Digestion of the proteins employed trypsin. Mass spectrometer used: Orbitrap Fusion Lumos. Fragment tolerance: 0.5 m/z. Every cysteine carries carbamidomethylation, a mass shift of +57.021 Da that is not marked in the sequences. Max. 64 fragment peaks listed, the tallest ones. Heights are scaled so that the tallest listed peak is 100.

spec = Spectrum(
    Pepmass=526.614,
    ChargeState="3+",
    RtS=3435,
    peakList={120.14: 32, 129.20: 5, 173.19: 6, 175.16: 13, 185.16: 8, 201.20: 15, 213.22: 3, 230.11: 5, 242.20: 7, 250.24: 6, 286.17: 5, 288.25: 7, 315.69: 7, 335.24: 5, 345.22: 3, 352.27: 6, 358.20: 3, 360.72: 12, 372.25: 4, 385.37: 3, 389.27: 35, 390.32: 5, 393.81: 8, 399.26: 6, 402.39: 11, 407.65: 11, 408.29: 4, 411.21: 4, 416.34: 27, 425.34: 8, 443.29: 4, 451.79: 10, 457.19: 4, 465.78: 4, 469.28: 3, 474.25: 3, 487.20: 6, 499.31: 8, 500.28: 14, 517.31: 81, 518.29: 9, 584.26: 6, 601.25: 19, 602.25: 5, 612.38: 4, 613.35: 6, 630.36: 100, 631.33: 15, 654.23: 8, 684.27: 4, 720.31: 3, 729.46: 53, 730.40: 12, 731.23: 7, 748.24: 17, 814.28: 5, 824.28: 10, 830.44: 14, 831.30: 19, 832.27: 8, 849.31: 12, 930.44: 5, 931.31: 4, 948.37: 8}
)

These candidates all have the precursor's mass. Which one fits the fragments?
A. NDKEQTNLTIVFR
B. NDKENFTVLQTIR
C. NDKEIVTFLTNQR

B
How many b and y ions match? 6 for A, 17 for B and 9 for C.

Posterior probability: 0.99
Peak annotations:
* 175.16 = y1
* 288.25 = y2
* 389.27 = y3
* 517.31 = y4
* 630.36 = y5
* 315.69 = y5++
* 729.46 = y6
* 830.44 = y7
* 230.11 = b2
* 358.20 = b3
* 487.20 = b4
* 601.25 = b5
* 748.24 = b6
* 849.31 = b7
* 425.34 = b7++
* 948.37 = b8
* 372.25 = y3-NH3
* 499.31 = y4-H2O
* 500.28 = y4-NH3
* 612.38 = y5-H2O
* 613.35 = y5-NH3
* 469.28 = b4-H2O
* 584.26 = b5-NH3
* 831.30 = b7-H2O
* 930.44 = b8-H2O
* 120.14 = immonium F
* 390.32 = y3 13C
* 518.29 = y4 13C
* 602.25 = b5 13C
* 631.33 = y5 13C
* 730.40 = y6 13C
* 832.27 = b7-H2O 13C
* 931.31 = b8-H2O 13C